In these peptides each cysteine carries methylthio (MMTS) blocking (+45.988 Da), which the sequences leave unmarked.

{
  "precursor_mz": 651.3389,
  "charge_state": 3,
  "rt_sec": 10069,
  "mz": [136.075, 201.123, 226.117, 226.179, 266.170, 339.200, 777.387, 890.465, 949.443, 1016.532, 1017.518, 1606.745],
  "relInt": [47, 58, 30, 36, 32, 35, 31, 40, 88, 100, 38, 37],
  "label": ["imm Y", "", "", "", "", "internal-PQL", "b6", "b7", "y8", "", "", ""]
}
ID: YPQLFQLLTELENESK (prob. 0.60)
Neutral mass: 1950.995 Da

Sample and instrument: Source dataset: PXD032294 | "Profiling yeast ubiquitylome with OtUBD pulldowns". Taxonomy: Saccharomyces cerevisiae. The sample: material: whole cell lysate, affinity pulldown eluate; medium: YPD; time: mid-exponential phase. Digested with trypsin. The experiment used Q Exactive as its mass spectrometer.